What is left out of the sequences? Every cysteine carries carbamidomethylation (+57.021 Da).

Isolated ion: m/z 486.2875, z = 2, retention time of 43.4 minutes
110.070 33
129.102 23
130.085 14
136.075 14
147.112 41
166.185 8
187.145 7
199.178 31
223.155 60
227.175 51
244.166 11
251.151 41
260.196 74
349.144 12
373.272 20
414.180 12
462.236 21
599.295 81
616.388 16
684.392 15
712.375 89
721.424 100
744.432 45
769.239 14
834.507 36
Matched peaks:
110.070	imm(H)
129.102	y1-H2O
130.085	y1-NH3
147.112	y1
199.178	int(IL-CO)
223.155	a2
227.175	int(IL)
244.166	y4(2+)
251.151	b2
260.196	y2
462.236	int(ISFN)
599.295	b5
712.375	b6
721.424	y6
834.507	y7
Top candidate: HISFNILK
Certainty: near certain
Competing matches: nothing close
Protein: Hemolectin (Hml, Q9U5D0)
Residues: 56-63
Measured neutral mass: 970.560 Da
Stretches of unproven order: S3-F4

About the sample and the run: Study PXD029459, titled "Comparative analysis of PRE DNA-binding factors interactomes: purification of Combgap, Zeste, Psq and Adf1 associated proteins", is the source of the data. Derived from Drosophila melanogaster. Conditions of this sample: strain: S2 cells; material: nuclear extract; extract: immunoprecipitation eluate. Digestion enzyme: trypsin. Spectra from Orbitrap Fusion Lumos.